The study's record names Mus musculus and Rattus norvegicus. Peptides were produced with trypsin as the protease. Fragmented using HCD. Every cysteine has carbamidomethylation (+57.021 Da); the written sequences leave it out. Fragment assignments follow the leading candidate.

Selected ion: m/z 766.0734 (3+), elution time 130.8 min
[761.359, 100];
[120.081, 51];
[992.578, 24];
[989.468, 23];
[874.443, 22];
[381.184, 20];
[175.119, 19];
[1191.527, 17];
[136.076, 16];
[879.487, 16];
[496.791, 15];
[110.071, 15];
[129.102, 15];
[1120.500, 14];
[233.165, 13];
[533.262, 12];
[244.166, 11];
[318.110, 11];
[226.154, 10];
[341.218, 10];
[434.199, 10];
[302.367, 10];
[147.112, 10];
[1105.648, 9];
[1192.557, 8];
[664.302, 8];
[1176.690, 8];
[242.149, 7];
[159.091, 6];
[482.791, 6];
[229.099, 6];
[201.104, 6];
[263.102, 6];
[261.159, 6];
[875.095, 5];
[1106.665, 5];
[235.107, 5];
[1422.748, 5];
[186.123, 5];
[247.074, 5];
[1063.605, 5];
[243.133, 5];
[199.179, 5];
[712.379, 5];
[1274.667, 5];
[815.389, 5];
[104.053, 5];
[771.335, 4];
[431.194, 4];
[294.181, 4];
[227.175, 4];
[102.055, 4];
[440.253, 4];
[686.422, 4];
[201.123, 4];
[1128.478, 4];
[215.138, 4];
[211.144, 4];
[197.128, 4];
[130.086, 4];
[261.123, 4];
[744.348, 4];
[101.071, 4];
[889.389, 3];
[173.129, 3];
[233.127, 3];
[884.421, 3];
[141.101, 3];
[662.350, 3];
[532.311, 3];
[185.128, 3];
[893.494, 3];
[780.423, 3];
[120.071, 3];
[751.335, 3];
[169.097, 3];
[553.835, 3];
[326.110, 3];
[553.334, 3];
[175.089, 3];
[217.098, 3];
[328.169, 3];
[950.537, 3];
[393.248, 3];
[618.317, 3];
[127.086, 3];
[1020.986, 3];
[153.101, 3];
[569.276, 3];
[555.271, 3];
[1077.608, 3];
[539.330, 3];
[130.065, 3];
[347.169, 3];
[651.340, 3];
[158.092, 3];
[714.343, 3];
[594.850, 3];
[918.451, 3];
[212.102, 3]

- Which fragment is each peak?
  immonium E 102.055 | immonium M 104.053 | y1-NH3 158.092 | y1 175.119 | internal IA 185.128 | b2 197.128 | internal LI-CO 199.179 | internal PM-CO 201.104 | internal LP 211.144 | internal PN 212.102 | internal TI 215.138 | internal PK 226.154 | internal LI 227.175 | internal PM 229.099 | internal IE 243.133 | internal MD 247.074 | internal AMD 318.110 | internal PMV 328.169 | y3 347.169 | y7++ 381.184 | internal IAMD 431.194 | y4 434.199 | b8++ 440.253 | b9++ 496.791 | y5 533.262 | b10++ 553.334 | b10++ 13C 553.835 | internal PNTIE 555.271 | y6 664.302 | y7-NH3 744.348 | y7 761.359 | y8 874.443 | b8 879.487 | y9 989.468 | b9 992.578 | b10 1105.648 | b10 13C 1106.665 | y10 1120.500 | b11 1176.690 | y11 1191.527 | b13 1422.748

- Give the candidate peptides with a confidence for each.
  VPKPNTIELIAMDLPMVSGDR (99%)

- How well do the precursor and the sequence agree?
  The m/z should be 766.0728 in theory, so the error is +0.7 ppm.

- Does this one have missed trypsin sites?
  No.

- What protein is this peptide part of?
  Sodium channel protein type 8 subunit alpha (Scn8a, Q9WTU3, Mus musculus), residues 1819 to 1839 (shared; other genes: 3).

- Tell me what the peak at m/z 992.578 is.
  That's b9 at m/z 992.578, in other words the first 9 residues (VPKPNTIEL), charge 1+.